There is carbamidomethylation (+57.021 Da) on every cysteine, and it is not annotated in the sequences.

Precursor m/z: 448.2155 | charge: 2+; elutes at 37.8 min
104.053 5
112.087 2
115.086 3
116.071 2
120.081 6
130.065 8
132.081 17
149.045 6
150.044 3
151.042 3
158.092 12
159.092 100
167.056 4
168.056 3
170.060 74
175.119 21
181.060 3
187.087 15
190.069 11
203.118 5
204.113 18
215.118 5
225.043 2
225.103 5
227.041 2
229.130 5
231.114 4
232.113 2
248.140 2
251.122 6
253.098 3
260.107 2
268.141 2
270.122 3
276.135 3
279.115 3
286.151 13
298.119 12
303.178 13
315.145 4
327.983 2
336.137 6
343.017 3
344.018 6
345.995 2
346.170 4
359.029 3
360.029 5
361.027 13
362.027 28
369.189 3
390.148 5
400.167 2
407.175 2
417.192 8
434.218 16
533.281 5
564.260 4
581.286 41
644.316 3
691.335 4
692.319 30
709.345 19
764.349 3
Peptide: WQFMGAR
Chance of being right: 0.99
Elemental formula: C41H58N12O9S
Theoretical neutral mass: 894.4170 Da
Matched intensity: 54%
Bonds covered: 5 of 6
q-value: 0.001
Observed mass: 894.416 Da
Peaks accounted for:
104.053 5 Imm-M
112.087 2 Imm-R-NH3
115.086 3 unassigned
116.071 2 unassigned
120.081 6 Imm-F
130.065 8 unassigned
132.081 17 unassigned
149.045 6 unassigned
150.044 3 unassigned
151.042 3 unassigned
158.092 12 y1-NH3
159.092 100 Imm-W
167.056 4 unassigned
168.056 3 unassigned
170.060 74 unassigned
175.119 21 y1
181.060 3 unassigned
187.087 15 unassigned
190.069 11 unassigned
203.118 5 unassigned
204.113 18 unassigned
215.118 5 unassigned
225.043 2 unassigned
225.103 5 unassigned
227.041 2 unassigned
229.130 5 y2-NH3
231.114 4 unassigned
232.113 2 unassigned
248.140 2 internal QF-CO
251.122 6 internal FM-CO
253.098 3 unassigned
260.107 2 internal MGA
268.141 2 unassigned
270.122 3 unassigned
276.135 3 internal QF
279.115 3 internal FM
286.151 13 y3-NH3
298.119 12 b2-NH3
303.178 13 y3
315.145 4 b2
327.983 2 unassigned
336.137 6 internal FMG
343.017 3 unassigned
344.018 6 unassigned
345.995 2 unassigned
346.170 4 unassigned
359.029 3 unassigned
360.029 5 unassigned
361.027 13 unassigned
362.027 28 unassigned
369.189 3 unassigned
390.148 5 unassigned
400.167 2 unassigned
407.175 2 internal QFM
417.192 8 y4-NH3
434.218 16 y4
533.281 5 unassigned
564.260 4 y5-NH3
581.286 41 y5
644.316 3 unassigned
691.335 4 unassigned
692.319 30 y6-NH3
709.345 19 y6
764.349 3 unassigned

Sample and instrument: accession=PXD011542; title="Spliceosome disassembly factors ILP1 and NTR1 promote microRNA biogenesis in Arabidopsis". Organism: Arabidopsis thaliana. Sample details: material: flowers; genotype: ILP1-GFP transgenic; treatment: pull-down with ILP1-GFP bait; extract: GFP-Trap immunoprecipitate. The digestion used trypsin. Spectra from LTQ Orbitrap Elite, fragmentation method HCD.